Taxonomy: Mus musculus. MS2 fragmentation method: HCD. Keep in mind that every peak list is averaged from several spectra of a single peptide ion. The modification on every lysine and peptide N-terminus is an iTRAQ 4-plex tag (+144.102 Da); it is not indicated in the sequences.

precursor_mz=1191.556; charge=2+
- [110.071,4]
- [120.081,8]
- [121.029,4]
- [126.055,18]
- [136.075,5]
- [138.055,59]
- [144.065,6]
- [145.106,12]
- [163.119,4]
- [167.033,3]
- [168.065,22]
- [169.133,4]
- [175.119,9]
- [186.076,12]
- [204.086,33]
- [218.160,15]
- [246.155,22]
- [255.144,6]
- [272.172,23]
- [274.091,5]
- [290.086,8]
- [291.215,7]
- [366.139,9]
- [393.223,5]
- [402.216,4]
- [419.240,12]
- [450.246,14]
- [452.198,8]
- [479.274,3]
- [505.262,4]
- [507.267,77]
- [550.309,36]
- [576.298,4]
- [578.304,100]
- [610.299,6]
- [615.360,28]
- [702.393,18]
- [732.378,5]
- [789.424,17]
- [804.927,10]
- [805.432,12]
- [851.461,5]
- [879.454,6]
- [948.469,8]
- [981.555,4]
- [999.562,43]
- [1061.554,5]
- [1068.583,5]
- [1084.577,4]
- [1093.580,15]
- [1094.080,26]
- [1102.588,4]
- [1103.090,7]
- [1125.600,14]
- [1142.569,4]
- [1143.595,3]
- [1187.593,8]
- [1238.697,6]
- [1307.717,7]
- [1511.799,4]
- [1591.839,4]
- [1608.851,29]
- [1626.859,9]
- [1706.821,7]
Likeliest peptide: TFGGAPGFS[Phospho]LGS[Phospho]PLSSPVFPR [99%]
Molecular formula: C101[13C]3H158N25[15N]O34P2
Theoretical neutral mass: 2381.0980 Da
Bond coverage: 14 of 20
Source protein: Desmin (Des, P31001)
Peaks accounted for: [(120.081, "F immonium"), (145.106, "tag ion"), (175.119, "y1"), (218.160, "a1"), (246.155, "b1"), (255.144, "y2-NH3"), (272.172, "y2"), (393.223, "b2"), (402.216, "y3-NH3"), (419.240, "y3"), (450.246, "b3"), (479.274, "a4"), (507.267, "b4"), (550.309, "a5"), (578.304, "b5"), (615.360, "y5"), (702.393, "y6"), (732.378, "b7"), (789.424, "y7"), (851.461, "a8"), (879.454, "b8"), (948.469, "b9-H3PO4"), (981.555, "y9-H2O"), (999.562, "y9"), (1061.554, "b10-H3PO4"), (1068.583, "y10-H3PO4"), (1125.600, "y11-H3PO4"), (1142.569, "precursor-H3PO4^2"), (1238.697, "y12-H3PO4"), (1706.821, "y16-H3PO4")]